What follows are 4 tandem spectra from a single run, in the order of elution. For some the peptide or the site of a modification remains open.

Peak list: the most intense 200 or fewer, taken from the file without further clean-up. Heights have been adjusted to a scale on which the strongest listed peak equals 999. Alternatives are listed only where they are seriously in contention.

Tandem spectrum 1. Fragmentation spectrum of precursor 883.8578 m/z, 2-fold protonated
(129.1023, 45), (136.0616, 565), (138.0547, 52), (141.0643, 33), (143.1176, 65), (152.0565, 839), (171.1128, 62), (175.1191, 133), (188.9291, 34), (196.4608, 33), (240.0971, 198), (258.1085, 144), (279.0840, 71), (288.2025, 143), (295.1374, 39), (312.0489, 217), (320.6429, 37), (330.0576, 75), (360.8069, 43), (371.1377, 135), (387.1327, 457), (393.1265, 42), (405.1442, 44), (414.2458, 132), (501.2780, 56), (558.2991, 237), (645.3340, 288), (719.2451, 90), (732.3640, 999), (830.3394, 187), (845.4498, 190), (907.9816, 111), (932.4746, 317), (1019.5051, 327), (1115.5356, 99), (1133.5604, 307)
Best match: EQM(ox)MNSSISSGSGS(ph)LR (prob. 80%) or EQM(ox)MNSSISSGS(ph)GSLR (prob. 15%)
These differ only in where the modification sits.
Fragment ions, taking the likeliest candidate: 175.1191: y1 | 240.0971: b2-H2O | 258.1085: b2 | 279.0840: internal-M(ox)M | 288.2025: y2 | 387.1327: b3-H2O | 393.1265: internal-M(ox)MN | 405.1442: b3 | 414.2458: y4-H3PO4 | 501.2780: y5-H3PO4 | 558.2991: y6-H3PO4 | 645.3340: y7-H3PO4 | 719.2451: b6-H2O | 732.3640: y8-H3PO4 | 830.3394: y8 | 845.4498: y9-H3PO4 | 932.4746: y10-H3PO4 | 1019.5051: y11-H3PO4 | 1133.5604: y12-H3PO4

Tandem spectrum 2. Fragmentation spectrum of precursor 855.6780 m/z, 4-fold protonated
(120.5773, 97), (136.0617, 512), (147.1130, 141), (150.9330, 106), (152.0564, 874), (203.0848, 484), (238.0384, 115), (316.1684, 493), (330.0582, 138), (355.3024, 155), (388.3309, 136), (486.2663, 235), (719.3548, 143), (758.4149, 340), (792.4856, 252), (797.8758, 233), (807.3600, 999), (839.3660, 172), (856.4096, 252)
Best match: MALLQEFASRPLGAAPQAEHQGLPVPGS(ph)PGGQK (prob. 35%) or MALLQEFAS(ph)RPLGAAPQAEHQGLPVPGSPGGQK (prob. 20%)
These differ only in where the modification sits.
Fragment ions, taking the likeliest candidate: 147.1130: y1 | 203.0848: b2 | 316.1684: b3 | 486.2663: y5

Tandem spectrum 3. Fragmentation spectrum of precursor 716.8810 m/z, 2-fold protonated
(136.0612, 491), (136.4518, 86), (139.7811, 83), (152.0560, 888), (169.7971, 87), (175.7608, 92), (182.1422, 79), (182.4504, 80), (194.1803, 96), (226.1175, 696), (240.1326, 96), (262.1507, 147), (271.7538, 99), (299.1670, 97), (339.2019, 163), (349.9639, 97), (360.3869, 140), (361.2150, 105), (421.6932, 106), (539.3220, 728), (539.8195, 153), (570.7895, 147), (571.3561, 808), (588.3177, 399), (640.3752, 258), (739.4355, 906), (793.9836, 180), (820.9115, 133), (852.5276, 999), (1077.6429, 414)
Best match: GSLPQLVS(ph)PIVSR (prob. 98%)
PTMs: phosphorylation on S8
Fragment ions: 226.1175: internal-PQ | 240.1326: b3-H2O | 262.1507: y2 | 339.2019: internal-LPQ | 361.2150: y3 | 539.3220: y10-H3PO4 2+ | 539.8195: y10-H3PO4 2+ isotope | 571.3561: y5 | 588.3177: y10 2+ | 640.3752: y6-H3PO4 | 739.4355: y7-H3PO4 | 852.5276: y8-H3PO4 | 1077.6429: y10-H3PO4

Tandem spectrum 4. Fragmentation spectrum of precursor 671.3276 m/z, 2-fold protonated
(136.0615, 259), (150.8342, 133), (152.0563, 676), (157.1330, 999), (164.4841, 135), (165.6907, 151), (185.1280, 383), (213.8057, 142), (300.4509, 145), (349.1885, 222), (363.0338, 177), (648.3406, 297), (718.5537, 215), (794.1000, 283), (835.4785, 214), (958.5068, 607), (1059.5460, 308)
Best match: AITGAS(ph)LADIMAK (prob. 90%)
PTMs: phosphorylation on S6
Fragment ions: 157.1330: a2 | 185.1280: b2 | 349.1885: y3 | 648.3406: y6 | 958.5068: y10-H3PO4 | 1059.5460: y11-H3PO4

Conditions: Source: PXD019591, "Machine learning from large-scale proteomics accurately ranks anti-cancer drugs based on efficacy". Biological source: Homo sapiens. Conditions of this sample: material: cancer cell line. Protease: trypsin. Instrument used: Q Exactive Plus.